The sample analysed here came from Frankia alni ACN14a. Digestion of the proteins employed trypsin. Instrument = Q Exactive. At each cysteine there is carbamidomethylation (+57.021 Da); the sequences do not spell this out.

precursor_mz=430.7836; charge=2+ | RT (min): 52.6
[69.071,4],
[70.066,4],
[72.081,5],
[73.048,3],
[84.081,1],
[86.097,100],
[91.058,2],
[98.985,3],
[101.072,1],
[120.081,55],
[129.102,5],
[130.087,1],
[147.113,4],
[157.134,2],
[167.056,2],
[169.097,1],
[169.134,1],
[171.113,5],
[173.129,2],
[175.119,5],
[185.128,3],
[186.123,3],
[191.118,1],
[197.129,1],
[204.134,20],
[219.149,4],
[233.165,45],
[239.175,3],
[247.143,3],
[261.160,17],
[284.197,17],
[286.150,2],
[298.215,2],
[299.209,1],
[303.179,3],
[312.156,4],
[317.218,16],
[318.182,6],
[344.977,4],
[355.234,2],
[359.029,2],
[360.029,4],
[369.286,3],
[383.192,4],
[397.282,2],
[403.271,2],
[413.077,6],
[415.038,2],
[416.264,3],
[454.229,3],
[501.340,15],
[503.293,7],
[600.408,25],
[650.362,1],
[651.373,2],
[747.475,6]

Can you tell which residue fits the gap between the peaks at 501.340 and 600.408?
The interval measures 99.068 and matches valine (V), residue mass 99.068.

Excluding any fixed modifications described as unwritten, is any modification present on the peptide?
No reportable modification.

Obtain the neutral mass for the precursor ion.
859.553 Da, obtained as 2 × (m/z − 1.00728).

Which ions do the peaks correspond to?
147.113: y1 +K; 204.134: y2 +G; 317.218: y3 +L; 501.340: y5 +AL; 600.408: y6 +V; 747.475: y7 +F; 261.160: b2 +IF; 129.102: y1-H2O; 130.087: y1-NH3; 186.123: y2-H2O; 299.209: y3-H2O; 233.165: a2; 157.134: internal AL-CO; 171.113: internal VA; 185.128: internal AL; 219.149: internal FV-CO; 247.143: internal FV; 284.197: internal VAL; 298.215: internal ALL; 318.182: internal FVA; 355.234: internal ALLG; 397.282: internal VALL; 72.081: immonium V; 84.081: immonium K-NH3; 86.097: immonium L/I; 120.081: immonium F

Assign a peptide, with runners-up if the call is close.
IFVALLGK
Assignment confidence: 0.99
Alternatives: none close
Probably co-isolated: APVDAIAFSLQR (3+), giving 169.097: b2; 175.119: y1; 303.179: y2; 383.192: b4; 416.264: y3; 454.229: b5; 503.293: y4; 650.362: y5